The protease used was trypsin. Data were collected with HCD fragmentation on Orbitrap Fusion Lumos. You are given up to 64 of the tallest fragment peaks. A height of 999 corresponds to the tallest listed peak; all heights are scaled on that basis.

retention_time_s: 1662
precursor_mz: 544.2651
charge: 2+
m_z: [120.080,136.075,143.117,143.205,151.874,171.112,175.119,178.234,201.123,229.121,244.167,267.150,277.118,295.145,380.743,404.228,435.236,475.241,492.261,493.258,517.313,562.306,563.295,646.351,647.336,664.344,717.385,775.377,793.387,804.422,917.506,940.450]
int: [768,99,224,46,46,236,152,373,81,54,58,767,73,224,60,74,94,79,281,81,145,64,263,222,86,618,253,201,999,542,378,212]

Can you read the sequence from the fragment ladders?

The precursor appears at m/z 544.2651 with charge 2+; its neutral mass is 1086.516 Da.

Starting from water plus a proton (19.018), the y series reads from the C-terminus:
y1 175.119: +156.101 = R
y3 435.236: +260.117 = possibly L/I + M(+15.99), or P + Y (order not shown)
y4 492.261: +57.025 = G
y5 563.295: +71.034 = A
y6 664.344: +101.049 = T
y7 793.387: +129.043 = E
y8 940.450: +147.063 = F
From: last y ion; to: whole peptide (MH+); difference: 147.07 = F

Together the steps give FFETAG[260.117 Da]R, with each open stretch written as its mass.

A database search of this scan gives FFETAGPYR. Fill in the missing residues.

PY accounts for the 260.117 gap (calc. 260.116).
The whole peptide comes to 1086.513 Da, against 1086.516 measured.

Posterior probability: 99%
Annotated peaks: immonium F at 120.08, immonium Y at 136.08, y1 at 175.12, a2 at 267.15, internal FE at 277.12, b2 at 295.15, y3 at 435.24, y4 at 492.26, y5 at 563.30, y6 at 664.34, y7-H2O at 775.38, y7 at 793.39, y8 at 940.45